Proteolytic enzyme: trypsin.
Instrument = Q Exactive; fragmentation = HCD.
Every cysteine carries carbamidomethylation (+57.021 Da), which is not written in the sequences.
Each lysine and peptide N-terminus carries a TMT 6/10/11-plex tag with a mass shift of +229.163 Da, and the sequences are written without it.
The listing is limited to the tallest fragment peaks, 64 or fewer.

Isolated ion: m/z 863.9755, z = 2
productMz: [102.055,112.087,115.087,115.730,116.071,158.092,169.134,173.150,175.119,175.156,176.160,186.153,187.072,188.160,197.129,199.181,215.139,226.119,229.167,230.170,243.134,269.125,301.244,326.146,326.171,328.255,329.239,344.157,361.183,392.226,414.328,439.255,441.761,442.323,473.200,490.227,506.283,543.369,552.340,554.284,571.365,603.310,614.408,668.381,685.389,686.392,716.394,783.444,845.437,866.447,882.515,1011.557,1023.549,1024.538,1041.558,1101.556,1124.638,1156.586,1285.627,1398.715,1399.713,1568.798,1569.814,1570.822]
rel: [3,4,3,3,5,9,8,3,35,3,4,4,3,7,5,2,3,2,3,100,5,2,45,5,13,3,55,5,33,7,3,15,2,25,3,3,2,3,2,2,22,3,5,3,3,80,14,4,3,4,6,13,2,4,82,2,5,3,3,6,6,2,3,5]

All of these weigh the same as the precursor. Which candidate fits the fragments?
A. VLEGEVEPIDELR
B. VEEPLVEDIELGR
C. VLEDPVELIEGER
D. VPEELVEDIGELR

Answer: C
Looking at matched b and y ions, we get 7 for A, 3 for B, 18 for C and 3 for D.

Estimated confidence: 99%
What each peak is:
y1	175.119
y3	361.183
y4	490.227
y5	603.310
y6	716.394
y7	845.437
y9	1041.558
y10	1156.586
y11	1285.627
y12	1398.715
b1	329.239
b2	442.323
b3	571.365
b4	686.392
b5	783.444
b6	882.515
b7	1011.557
b8	1124.638
y1-NH3	158.092
y3-NH3	344.157
y4-NH3	473.200
y9-H2O	1023.549
y9-NH3	1024.538
b4-H2O	668.381
a1	301.244
a2	414.328
a3	543.369
int(PV-CO)	169.134
int(EG)	187.072
int(PV)	197.129
int(LE-CO)	215.139
int(LE)	243.134
int(PVE)	326.171
int(PVEL)	439.255
int(PVELI)	552.340
Imm-E	102.055
Imm-R-NH3	112.087
intact tag	230.170
y12 M+1	1399.713